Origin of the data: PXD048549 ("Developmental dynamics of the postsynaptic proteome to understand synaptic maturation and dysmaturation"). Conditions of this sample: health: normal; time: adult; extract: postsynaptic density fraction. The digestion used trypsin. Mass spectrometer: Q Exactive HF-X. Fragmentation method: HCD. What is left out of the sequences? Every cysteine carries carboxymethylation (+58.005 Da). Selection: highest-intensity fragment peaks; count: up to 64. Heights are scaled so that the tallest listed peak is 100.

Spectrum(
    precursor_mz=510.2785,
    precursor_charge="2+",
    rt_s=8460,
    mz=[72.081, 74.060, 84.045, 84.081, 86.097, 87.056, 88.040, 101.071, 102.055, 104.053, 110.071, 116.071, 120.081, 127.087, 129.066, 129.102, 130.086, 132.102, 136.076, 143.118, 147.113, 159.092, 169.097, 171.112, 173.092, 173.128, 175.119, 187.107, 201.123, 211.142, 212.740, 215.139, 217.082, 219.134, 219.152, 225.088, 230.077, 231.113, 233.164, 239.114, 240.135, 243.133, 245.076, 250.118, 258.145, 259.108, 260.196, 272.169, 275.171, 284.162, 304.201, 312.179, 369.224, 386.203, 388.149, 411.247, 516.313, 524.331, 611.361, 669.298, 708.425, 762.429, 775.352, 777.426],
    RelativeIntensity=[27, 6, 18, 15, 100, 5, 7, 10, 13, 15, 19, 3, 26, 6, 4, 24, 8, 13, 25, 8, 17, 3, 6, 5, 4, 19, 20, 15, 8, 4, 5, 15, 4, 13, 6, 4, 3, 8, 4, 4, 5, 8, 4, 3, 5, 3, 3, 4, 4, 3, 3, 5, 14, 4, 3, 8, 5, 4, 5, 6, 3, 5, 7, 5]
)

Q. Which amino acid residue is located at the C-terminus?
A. K (lysine).

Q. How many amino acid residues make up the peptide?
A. Residue count: 8.

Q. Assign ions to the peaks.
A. y1 = 147.113; y2 = 275.171; y4 = 516.313; y6 = 777.426; b2 = 243.133; y1-H2O = 129.102; y1-NH3 = 130.086; y2-NH3 = 258.145; y3-NH3 = 386.203; a2 = 215.139; Imm-E-H2O = 84.045; Imm-K-NH3 = 84.081; Imm-L/I = 86.097; Imm-N = 87.056; Imm-Q = 101.071; Imm-E = 102.055; Imm-F = 120.081

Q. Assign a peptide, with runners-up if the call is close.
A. LENFIQQK
Match confidence: secure
Alternatives: none

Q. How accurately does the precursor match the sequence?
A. A theoretical m/z of 510.2796 puts the error at -2.3 ppm.

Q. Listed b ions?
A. b2.